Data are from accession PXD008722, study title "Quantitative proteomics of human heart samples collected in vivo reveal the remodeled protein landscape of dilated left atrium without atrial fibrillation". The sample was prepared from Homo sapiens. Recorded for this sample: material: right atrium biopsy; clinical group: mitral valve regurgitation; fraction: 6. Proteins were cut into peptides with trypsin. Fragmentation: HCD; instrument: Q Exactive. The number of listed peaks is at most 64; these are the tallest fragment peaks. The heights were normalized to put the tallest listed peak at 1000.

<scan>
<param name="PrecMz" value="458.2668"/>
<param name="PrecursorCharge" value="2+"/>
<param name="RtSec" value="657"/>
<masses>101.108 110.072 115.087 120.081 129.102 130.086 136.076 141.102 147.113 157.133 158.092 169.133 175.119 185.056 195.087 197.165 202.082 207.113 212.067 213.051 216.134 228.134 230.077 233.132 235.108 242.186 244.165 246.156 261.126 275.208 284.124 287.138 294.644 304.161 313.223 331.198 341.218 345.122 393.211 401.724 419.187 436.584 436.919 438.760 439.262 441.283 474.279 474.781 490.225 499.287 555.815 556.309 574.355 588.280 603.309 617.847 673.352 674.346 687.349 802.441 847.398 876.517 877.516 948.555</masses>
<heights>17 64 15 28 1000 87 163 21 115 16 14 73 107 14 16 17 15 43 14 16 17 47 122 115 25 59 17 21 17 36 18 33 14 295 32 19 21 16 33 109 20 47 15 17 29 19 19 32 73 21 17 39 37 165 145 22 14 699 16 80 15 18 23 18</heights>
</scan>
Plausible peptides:
1. IKALADER - high
Mods: none
Monoisotopic mass: 914.5185 Da
Error: +0.6 ppm
Cleavages seen: 7 of 7
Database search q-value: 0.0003
Observed mass: 914.519 Da
Order not shown by the fragments: none
What each peak is: 175.119: y1, 304.161: y2, 419.187: y3, 490.225: y4, 603.309: y5, 674.346: y6, 802.441: y7, 401.724: y7++, 242.186: b2, 313.223: b3, 158.092: y1-NH3, 287.138: y2-NH3, 393.211: y7-NH3++, 101.108: imm K